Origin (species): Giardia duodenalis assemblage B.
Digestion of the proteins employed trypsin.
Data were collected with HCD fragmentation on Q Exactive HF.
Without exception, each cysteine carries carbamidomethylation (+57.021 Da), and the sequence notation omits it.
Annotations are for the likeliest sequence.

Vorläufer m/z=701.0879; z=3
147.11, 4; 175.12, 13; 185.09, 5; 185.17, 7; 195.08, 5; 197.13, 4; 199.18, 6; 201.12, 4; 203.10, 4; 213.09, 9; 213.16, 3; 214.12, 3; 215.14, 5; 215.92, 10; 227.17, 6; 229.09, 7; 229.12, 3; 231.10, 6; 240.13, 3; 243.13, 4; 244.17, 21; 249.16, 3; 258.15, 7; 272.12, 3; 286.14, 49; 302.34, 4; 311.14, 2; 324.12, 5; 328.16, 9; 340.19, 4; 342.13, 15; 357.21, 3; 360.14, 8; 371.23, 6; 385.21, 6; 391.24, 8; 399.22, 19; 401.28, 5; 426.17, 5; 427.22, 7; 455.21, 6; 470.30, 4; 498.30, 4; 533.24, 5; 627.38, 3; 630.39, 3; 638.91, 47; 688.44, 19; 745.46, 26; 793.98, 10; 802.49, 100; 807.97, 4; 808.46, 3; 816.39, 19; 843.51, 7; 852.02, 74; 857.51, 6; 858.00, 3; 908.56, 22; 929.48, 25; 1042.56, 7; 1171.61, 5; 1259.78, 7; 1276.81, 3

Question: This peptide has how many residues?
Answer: Number of residues: 19.

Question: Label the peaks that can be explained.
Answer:
y1 175.12
internal-LV-28 185.17
internal-VP 197.13
internal-IL-28 199.18
internal-DI-28 201.12
internal-LV 213.16
internal-VN 214.12
internal-EI-28 215.14
internal-IL 227.17
internal-NN 229.09
internal-DI 229.12
internal-EI 243.13
a3 258.15
b3 286.14
internal-VNN 328.16
internal-PEI 340.19
a4 371.23
b4 399.22
y3 401.28
a5 470.30
b5 498.30
y5 627.38
y11-17^2+ 630.39
y11^2+ 638.91
y12^2+ 688.44
y13^2+ 745.46
y14-17^2+ 793.98
y14^2+ 802.49
y15-17^2+ 843.51
y15^2+ 852.02
y16^2+ 908.56
y11-17 1259.78
y11 1276.81

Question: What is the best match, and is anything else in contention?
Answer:
1) GDILVNNVPLALVRPEILR, probability 99%
Looks chimeric with: ETEIIDYFFPK/2 at m/z 701.35, with y1 147.11, b2 231.10, y2 244.17, b3 360.14, y3 391.24, y6 816.39, y7 929.48, y8 1042.56, y9 1171.61